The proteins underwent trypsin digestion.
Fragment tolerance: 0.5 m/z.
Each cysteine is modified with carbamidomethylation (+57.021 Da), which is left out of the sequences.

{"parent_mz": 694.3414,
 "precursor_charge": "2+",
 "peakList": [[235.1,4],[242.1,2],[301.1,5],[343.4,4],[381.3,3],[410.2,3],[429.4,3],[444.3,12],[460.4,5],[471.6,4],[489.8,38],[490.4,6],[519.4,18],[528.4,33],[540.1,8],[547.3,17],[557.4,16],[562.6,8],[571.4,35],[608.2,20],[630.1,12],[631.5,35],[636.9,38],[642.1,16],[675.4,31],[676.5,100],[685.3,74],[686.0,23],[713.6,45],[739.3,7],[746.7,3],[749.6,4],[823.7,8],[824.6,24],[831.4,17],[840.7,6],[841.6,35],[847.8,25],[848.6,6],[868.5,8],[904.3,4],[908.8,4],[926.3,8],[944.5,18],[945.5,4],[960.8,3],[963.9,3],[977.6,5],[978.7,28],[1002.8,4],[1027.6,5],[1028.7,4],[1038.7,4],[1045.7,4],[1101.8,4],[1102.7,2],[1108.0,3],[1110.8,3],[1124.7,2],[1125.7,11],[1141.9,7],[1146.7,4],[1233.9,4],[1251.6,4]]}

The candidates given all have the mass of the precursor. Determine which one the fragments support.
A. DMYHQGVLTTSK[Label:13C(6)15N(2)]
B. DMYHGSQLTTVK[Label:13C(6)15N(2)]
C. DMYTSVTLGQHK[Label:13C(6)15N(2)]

Best fit: A

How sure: 0.99
What each peak is: p-H2O(2+) = 685.3 | y7 = 713.6 | y9(2+) = 489.8 | y11(2+) = 636.9 | y8 = 841.6 | y10(2+) = 571.4 | b5 = 675.4 | y9 = 978.7 | y8-NH3 = 824.6 | a4 = 519.4 | b8 = 944.5 | b7 = 831.4 | b4 = 547.3 | y5 = 557.4 | y4 = 444.3 | y10-H2O(2+) = 562.6 | y8-H2O = 823.7 | b9-H2O = 1027.6 | y3 = 343.4 | b8 M+1 = 945.5 | b10 = 1146.7 | b3 = 410.2 | y10-NH3 = 1124.7 | y2 = 242.1